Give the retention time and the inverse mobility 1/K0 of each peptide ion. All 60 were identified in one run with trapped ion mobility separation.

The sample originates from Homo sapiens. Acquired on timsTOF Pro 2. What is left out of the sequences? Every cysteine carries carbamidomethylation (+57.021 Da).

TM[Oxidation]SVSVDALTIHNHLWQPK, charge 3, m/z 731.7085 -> 1/K0 1.013, RT 67.4 min
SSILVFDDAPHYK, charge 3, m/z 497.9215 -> 1/K0 0.813, RT 64.0 min
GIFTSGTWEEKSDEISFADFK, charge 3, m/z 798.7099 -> 1/K0 1.057, RT 84.8 min
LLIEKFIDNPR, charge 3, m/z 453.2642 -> 1/K0 0.811, RT 68.7 min
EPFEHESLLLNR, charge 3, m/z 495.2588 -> 1/K0 0.827, RT 59.9 min
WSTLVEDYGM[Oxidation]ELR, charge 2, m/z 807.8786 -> 1/K0 1.088, RT 74.3 min
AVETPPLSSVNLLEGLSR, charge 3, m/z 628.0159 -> 1/K0 0.871, RT 91.2 min
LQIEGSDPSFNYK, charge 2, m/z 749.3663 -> 1/K0 1.025, RT 60.4 min
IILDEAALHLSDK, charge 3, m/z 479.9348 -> 1/K0 0.830, RT 67.6 min
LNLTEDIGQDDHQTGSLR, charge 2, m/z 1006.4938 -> 1/K0 1.217, RT 58.1 min
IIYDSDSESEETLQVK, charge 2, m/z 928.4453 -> 1/K0 1.120, RT 59.3 min
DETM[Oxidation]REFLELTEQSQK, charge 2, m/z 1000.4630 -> 1/K0 1.187, RT 65.4 min
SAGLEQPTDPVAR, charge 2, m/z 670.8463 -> 1/K0 0.974, RT 46.2 min
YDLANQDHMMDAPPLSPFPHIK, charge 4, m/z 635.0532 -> 1/K0 0.945, RT 77.2 min
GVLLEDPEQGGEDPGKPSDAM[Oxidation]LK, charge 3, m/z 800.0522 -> 1/K0 0.981, RT 58.5 min
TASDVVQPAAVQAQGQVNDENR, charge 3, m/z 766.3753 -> 1/K0 0.930, RT 51.1 min
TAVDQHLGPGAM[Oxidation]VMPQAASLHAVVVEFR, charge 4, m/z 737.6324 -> 1/K0 0.998, RT 79.5 min
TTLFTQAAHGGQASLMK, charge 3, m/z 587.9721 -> 1/K0 0.917, RT 56.5 min
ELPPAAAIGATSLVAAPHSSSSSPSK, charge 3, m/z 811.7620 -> 1/K0 1.112, RT 68.4 min
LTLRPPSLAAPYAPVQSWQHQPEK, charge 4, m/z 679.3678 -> 1/K0 1.025, RT 73.6 min
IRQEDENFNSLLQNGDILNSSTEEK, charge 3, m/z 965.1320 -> 1/K0 1.035, RT 76.3 min
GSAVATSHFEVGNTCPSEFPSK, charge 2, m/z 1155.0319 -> 1/K0 1.328, RT 57.4 min
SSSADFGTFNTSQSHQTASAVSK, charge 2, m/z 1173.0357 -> 1/K0 1.323, RT 46.6 min
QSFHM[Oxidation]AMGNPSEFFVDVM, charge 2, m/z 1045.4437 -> 1/K0 1.203, RT 92.7 min
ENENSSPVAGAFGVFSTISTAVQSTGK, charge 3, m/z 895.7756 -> 1/K0 1.113, RT 101.8 min
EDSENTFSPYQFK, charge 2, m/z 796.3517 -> 1/K0 1.071, RT 62.3 min
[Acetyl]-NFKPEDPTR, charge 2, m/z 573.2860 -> 1/K0 0.911, RT 39.6 min
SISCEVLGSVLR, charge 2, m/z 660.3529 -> 1/K0 0.959, RT 75.1 min
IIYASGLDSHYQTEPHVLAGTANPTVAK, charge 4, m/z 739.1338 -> 1/K0 1.052, RT 63.6 min
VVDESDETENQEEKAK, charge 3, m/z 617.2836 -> 1/K0 0.905, RT 26.2 min
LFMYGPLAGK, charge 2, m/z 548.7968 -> 1/K0 0.894, RT 71.5 min
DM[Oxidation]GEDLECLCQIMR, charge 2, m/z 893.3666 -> 1/K0 1.104, RT 80.7 min
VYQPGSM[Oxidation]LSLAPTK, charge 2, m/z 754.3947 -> 1/K0 1.073, RT 58.3 min
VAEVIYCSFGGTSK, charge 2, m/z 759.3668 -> 1/K0 1.047, RT 61.2 min
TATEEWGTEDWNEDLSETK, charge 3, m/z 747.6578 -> 1/K0 0.927, RT 70.6 min
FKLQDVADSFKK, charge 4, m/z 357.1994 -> 1/K0 0.762, RT 60.0 min
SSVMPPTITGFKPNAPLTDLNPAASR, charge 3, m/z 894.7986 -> 1/K0 1.032, RT 82.8 min
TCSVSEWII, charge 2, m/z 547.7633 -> 1/K0 0.862, RT 87.6 min
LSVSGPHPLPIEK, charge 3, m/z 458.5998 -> 1/K0 0.840, RT 54.9 min
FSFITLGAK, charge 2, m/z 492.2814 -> 1/K0 0.848, RT 74.3 min
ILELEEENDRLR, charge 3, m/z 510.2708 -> 1/K0 0.836, RT 55.4 min
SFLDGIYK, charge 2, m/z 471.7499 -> 1/K0 0.824, RT 68.4 min
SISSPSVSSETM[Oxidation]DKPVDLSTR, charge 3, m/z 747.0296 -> 1/K0 0.951, RT 53.0 min
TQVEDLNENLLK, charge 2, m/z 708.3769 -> 1/K0 1.021, RT 61.7 min
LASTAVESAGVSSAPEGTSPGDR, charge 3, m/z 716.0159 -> 1/K0 1.018, RT 50.1 min
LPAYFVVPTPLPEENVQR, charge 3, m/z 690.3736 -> 1/K0 0.881, RT 89.1 min
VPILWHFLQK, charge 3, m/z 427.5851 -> 1/K0 0.780, RT 79.7 min
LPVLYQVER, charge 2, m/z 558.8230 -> 1/K0 0.935, RT 62.5 min
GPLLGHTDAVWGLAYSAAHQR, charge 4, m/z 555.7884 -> 1/K0 0.909, RT 74.4 min
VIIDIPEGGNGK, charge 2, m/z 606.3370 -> 1/K0 0.963, RT 64.1 min
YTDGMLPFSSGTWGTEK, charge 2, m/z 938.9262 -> 1/K0 1.150, RT 79.7 min
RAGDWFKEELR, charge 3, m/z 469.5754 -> 1/K0 0.814, RT 51.4 min
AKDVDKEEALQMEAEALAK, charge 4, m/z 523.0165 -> 1/K0 0.855, RT 60.5 min
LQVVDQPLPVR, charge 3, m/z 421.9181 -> 1/K0 0.803, RT 62.5 min
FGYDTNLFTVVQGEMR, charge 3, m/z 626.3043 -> 1/K0 0.910, RT 92.6 min
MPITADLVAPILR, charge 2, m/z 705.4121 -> 1/K0 1.008, RT 90.2 min
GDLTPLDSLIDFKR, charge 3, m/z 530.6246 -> 1/K0 0.854, RT 85.3 min
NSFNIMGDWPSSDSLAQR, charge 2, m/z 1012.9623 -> 1/K0 1.186, RT 83.4 min
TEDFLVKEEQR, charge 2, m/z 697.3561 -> 1/K0 1.018, RT 43.6 min
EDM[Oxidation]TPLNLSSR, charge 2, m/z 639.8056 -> 1/K0 0.941, RT 49.8 min